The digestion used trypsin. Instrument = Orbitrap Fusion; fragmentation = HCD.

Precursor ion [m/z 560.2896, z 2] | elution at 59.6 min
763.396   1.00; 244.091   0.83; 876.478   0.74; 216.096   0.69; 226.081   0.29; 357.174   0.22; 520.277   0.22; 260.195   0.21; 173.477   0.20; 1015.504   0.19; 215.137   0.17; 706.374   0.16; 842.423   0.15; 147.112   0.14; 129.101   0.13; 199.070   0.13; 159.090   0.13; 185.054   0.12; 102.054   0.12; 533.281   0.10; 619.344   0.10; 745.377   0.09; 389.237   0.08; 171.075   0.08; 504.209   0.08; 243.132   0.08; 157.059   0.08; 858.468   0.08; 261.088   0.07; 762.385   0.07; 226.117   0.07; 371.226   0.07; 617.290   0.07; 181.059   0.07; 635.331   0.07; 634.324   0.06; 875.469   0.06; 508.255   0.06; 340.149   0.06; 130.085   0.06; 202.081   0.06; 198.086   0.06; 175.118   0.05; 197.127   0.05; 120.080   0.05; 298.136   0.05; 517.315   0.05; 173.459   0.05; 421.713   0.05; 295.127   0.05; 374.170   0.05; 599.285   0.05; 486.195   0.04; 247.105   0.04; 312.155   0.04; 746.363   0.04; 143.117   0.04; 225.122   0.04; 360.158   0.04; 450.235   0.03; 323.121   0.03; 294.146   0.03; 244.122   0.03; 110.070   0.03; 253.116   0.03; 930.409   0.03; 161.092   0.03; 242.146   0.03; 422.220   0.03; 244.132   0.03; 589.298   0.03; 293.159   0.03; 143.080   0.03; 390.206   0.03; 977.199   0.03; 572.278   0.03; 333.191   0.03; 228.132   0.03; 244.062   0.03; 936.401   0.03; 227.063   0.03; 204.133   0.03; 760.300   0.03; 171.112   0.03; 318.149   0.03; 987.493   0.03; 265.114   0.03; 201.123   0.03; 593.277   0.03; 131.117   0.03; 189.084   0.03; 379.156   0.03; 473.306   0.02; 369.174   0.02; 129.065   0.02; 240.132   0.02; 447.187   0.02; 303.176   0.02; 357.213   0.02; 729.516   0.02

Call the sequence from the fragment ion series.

Charge 2+ and m/z 560.2896 put the neutral mass of the precursor at 1118.565 Da.

Series: y; read from: C-terminus; start: water plus a proton (19.018):
y1 147.112: +128.094 = K
y2 260.195: +113.083 = L/I
y3 389.237: +129.042 = E
y4 520.277: +131.040 = M
y5 619.344: +99.067 = V
y6 706.374: +87.030 = S
y7 763.396: +57.022 = G
y8 876.478: +113.082 = L/I
Subtracting the last y ion from MH+: 243.09 = perhaps D + Q, or E + N, or G + W (order unknown)

Here is the b series, read from the N-terminus and starting from a proton (1.007):
b2 244.091: +243.084 = perhaps D + Q, or E + N, or G + W (order unknown)
b3 357.174: +113.083 = L/I

Together the steps give (243.084 Da)LGSVMELK, with each open stretch written as its mass. L = Leu or Ile.

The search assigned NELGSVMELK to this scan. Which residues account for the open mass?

243.084 Da is NE, whose residues add up to 243.086.
The peptide's calculated mass is 1118.564 Da.

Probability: 0.99
Identified fragments: E immonium = 102.054, y1-H2O = 129.101, y1-NH3 = 130.085, int. LG-CO = 143.117, y1 = 147.112, int. LG = 171.112, int. EL-CO = 215.137, a2 = 216.096, int. EL-H2O = 225.122, b2-H2O = 226.081, b2-NH3 = 227.063, int. EL = 243.132, b2 = 244.091, y2 = 260.195, int. ME = 261.088, b3-NH3 = 340.149, b3 = 357.174, int. LGSV = 357.213, int. VME = 360.158, y3-H2O = 371.226, int. MEL = 374.170, y3 = 389.237, int. SVME = 447.187, y4 = 520.277, y5 = 619.344, y6 = 706.374, y7-NH3 = 746.363, y7 = 763.396, y8-H2O = 858.468, y8 = 876.478